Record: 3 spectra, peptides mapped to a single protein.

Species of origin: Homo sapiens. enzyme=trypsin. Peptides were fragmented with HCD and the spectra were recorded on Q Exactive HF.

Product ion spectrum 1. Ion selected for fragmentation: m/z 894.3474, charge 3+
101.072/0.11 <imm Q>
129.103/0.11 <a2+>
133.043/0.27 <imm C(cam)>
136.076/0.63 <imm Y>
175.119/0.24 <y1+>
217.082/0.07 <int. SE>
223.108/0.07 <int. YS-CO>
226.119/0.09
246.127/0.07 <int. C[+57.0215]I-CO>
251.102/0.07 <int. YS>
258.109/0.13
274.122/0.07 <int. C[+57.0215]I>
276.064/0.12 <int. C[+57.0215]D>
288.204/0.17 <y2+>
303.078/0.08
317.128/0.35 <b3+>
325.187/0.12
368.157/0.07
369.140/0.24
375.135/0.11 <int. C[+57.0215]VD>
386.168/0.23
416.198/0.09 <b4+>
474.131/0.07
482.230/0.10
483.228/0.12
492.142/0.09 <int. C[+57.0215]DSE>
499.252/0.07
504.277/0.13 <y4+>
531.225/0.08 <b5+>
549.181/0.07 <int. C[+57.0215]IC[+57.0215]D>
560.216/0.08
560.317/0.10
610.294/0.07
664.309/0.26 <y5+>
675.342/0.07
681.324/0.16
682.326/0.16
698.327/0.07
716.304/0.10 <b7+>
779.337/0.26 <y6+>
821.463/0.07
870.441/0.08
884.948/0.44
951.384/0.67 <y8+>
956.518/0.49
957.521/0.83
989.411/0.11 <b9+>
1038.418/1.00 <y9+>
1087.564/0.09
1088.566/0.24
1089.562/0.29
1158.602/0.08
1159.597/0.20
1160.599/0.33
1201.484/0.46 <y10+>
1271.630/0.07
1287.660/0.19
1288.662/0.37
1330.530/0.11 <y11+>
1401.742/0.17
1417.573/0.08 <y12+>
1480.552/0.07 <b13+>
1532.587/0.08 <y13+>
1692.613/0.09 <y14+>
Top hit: GVC[+57.0215]VDGQC[+57.0215]IC[+57.0215]DSEYSGDDC[+57.0215]SELR, high
Probably mixed in: QEQIQAMPLADSQAVR, charge 2, m/z 892.95; its peaks: b2+ 258.109, b3+ 386.168, b4+ 499.252, y5+ 560.317, y6+ 675.342, y9+ 956.518, y10+ 1087.564, y11+ 1158.602

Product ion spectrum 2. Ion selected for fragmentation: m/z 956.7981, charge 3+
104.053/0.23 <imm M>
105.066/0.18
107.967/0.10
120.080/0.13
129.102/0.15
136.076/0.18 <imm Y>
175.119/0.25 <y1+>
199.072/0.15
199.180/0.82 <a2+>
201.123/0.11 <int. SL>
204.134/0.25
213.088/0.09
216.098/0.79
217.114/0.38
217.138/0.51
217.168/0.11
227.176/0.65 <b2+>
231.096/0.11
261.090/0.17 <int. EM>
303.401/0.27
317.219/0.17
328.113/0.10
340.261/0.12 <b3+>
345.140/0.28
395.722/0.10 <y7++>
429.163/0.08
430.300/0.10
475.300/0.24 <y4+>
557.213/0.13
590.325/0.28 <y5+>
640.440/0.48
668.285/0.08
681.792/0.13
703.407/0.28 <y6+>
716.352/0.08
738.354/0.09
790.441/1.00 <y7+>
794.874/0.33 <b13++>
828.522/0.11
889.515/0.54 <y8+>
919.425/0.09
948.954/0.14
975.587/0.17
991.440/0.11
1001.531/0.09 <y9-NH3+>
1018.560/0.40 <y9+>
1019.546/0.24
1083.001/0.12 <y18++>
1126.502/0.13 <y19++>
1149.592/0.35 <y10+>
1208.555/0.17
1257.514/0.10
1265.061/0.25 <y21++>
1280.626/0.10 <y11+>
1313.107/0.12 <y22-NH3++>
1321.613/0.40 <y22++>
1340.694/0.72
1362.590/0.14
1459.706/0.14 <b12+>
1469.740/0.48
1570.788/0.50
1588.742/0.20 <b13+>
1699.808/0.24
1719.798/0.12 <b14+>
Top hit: LILNYSPRDEEEEMMEVSLDATKR, high

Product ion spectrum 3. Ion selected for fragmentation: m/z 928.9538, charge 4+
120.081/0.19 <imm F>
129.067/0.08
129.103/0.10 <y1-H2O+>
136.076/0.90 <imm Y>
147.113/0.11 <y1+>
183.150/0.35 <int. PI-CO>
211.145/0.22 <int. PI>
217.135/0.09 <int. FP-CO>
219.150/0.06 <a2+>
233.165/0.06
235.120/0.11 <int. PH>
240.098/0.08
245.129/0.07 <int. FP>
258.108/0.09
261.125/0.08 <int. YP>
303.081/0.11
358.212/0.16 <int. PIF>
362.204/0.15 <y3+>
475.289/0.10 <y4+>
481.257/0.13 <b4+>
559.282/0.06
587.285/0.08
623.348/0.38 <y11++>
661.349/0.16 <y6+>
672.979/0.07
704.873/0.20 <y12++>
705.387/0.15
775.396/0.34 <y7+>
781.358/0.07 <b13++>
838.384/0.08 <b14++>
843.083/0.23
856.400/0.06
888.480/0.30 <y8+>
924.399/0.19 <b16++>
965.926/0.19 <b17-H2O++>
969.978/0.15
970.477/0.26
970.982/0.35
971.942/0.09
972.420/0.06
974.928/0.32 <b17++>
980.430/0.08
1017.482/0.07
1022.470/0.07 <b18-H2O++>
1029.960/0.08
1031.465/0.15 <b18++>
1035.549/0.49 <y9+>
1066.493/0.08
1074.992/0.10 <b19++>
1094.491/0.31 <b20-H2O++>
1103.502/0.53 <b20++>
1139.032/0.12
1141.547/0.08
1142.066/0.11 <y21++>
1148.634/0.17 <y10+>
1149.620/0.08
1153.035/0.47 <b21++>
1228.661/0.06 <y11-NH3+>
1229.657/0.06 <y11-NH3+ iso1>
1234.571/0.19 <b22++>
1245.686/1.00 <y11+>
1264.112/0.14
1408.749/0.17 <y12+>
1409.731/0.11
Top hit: VFPHPQDC[+57.0215]AQHLMNGDTLSGVYPIFLNGELSQK, high

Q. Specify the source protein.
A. Tenascin-R (TNR, Q92752).

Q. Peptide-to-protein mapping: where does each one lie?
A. GVCVDGQCICDSEYSGDDCSELR (212-234), LILNYSPRDEEEEMMEVSLDATKR (804-827), VFPHPQDCAQHLMNGDTLSGVYPIFLNGELSQK (1131-1163).

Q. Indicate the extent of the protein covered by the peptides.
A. 6%, that is 80 of 1358 residues.